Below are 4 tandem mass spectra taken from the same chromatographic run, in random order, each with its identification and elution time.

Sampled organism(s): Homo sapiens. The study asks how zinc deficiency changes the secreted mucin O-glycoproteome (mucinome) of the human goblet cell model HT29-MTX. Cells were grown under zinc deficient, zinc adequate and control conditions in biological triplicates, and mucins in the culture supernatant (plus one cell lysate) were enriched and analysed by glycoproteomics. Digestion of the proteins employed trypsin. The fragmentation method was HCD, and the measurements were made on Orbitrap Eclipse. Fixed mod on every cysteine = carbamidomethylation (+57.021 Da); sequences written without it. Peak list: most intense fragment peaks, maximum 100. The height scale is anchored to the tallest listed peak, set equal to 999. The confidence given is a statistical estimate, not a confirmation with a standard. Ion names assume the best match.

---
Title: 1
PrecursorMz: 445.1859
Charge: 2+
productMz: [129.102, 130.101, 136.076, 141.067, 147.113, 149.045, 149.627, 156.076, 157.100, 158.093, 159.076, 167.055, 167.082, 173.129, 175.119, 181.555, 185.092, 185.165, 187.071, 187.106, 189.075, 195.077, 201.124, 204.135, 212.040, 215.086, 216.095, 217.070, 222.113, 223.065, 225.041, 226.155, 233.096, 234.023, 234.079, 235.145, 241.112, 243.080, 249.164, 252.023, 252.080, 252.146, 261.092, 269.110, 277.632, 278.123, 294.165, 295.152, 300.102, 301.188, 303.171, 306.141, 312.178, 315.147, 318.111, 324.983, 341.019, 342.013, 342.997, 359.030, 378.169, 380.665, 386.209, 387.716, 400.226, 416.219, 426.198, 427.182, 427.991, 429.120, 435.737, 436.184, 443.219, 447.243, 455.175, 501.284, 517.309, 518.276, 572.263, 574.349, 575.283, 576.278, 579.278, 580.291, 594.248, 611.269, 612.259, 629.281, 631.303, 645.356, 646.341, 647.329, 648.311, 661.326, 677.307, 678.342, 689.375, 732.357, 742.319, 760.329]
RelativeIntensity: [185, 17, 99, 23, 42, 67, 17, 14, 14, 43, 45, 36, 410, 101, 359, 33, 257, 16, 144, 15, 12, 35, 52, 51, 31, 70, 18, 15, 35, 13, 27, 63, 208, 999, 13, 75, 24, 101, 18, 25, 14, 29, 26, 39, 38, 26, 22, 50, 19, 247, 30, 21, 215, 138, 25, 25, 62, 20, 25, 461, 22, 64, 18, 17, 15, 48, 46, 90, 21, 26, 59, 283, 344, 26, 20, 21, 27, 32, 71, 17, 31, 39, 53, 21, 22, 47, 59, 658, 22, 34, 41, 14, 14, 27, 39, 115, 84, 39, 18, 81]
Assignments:
mz,ion
158.093,y1-NH3
175.119,y1
233.096,a2
243.080,b2-H2O
261.092,b2
277.632,y4-H2O++
278.123,y4-NH3++
295.152,y2-NH3
300.102,b3-H2O
306.141,y5-H2O++
312.178,y2
315.147,y5++
318.111,b3
380.665,y6++
426.198,y3-NH3
436.184,parent-H2O++
443.219,y3
455.175,internal-GEMH
572.263,y4
611.269,y5-H2O
612.259,y5-NH3
629.281,y5
742.319,y6-H2O
760.329,y6
Peptide call: EMGEMHR
Match probability: 0.99
Not ruled out: -
Recorded at 18.2 min

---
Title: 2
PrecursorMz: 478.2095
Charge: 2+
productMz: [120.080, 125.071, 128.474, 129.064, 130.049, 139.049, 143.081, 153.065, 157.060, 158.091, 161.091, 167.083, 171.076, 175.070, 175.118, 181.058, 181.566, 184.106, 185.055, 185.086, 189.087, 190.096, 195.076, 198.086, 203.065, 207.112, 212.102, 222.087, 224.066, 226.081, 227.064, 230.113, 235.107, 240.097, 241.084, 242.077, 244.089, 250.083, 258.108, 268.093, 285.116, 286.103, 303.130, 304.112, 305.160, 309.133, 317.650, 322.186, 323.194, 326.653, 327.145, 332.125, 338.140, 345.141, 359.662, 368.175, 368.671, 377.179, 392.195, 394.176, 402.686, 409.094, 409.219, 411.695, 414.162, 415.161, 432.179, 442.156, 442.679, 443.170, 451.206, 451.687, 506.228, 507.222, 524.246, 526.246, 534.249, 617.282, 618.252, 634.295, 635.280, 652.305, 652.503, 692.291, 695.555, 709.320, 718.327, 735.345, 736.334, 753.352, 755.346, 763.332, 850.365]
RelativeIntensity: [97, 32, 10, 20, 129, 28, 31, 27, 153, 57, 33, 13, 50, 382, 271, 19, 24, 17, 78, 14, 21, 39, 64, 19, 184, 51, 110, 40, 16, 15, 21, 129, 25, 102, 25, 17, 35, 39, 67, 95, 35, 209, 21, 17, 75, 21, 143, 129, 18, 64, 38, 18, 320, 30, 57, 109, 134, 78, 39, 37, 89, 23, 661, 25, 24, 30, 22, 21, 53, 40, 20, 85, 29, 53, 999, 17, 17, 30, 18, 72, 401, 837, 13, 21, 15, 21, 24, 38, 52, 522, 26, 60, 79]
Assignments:
mz,ion
120.080,F immonium
158.091,y1-NH3
161.091,internal-ST-CO
171.076,internal-ST-H2O
175.070,a2
175.118,y1
185.055,b2-H2O
189.087,internal-ST
203.065,b2
207.112,internal-SF-CO
212.102,internal-TQ-H2O
230.113,internal-TQ
235.107,internal-SF
286.103,b3-H2O
304.112,b3
305.160,y2-NH3
317.650,y5-H2O++
322.186,y2
326.653,y5++
345.141,internal-TQD
368.175,y6-H2O++
368.671,y6-NH3++
377.179,y6++
392.195,y3-NH3
409.219,y3
411.695,y7-H2O++
414.162,b4-H2O
432.179,b4
506.228,y4-H2O
507.222,y4-NH3
524.246,y4
634.295,y5-H2O
635.280,y5-NH3
652.305,y5
735.345,y6-H2O
736.334,y6-NH3
753.352,y6
Peptide call: DSTQDSFR
Match probability: 0.99
Not ruled out: -
Recorded at 23.7 min

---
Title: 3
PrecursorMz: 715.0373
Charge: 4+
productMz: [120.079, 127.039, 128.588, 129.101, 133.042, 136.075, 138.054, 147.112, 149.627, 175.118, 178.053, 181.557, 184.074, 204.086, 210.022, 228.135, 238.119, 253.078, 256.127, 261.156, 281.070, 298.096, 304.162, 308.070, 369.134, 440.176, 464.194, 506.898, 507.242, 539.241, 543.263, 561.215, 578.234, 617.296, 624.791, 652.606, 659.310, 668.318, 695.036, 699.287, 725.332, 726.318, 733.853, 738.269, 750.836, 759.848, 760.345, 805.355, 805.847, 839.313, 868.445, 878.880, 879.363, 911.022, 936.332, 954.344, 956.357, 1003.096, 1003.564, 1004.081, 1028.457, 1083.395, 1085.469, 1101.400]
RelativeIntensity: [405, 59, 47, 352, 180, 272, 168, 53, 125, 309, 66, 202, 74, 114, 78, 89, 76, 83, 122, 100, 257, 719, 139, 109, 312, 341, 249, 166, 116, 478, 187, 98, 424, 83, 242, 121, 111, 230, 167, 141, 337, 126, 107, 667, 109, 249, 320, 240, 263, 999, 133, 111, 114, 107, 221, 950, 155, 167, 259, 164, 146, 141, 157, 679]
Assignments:
mz,ion
120.079,F immonium
133.042,a1
136.075,Y immonium
175.118,y1
298.096,b2
304.162,y2
369.134,b3
440.176,b4
464.194,y3
539.241,b5
543.263,b10++
561.215,y4-NH3
578.234,y4
624.791,b11++
659.310,b12-H2O++
668.318,b12++
725.332,b13++
738.269,y5
805.355,b14++
839.313,y6
878.880,b15++
936.332,y7-H2O
954.344,y7
1083.395,y8-H2O
1101.400,y8
Peptide call: CHAAVKPGTYYSNCM(+15.99)FDTCNCER
Match probability: 0.99
Not ruled out: -
Recorded at 38.6 min

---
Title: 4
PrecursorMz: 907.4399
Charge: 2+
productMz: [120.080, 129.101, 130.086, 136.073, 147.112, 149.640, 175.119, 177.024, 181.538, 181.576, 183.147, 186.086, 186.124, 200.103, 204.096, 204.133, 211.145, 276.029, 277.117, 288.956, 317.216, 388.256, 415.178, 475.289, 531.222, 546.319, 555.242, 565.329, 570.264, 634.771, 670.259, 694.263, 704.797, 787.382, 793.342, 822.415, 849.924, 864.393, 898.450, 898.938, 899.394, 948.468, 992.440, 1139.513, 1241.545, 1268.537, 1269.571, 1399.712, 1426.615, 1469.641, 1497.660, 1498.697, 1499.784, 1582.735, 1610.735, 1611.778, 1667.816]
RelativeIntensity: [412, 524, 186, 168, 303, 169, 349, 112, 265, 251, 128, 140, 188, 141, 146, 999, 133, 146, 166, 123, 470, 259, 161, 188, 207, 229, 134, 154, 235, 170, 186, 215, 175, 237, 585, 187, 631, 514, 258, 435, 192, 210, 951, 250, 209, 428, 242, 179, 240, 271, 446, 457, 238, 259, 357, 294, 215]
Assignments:
mz,ion
120.080,F immonium
129.101,y1-H2O
130.086,y1-NH3
147.112,y1
186.124,y2-H2O
200.103,internal-AQ
204.133,y2
277.117,internal-FE
317.216,y3
388.256,y4
475.289,y5
531.222,b5
546.319,y6
570.264,b10++
634.771,b11++
704.797,b13-H2O++
793.342,b7
849.924,y16++
864.393,b8
898.450,parent-H2O++
898.938,parent-NH3++
992.440,b9
1139.513,b10
1268.537,b11
1426.615,b13
1497.660,b14
1582.735,a15
1610.735,b15
Peptide call: DSGRDYVAQFEASALGK
Match probability: 0.99
Not ruled out: -
Recorded at 64.5 min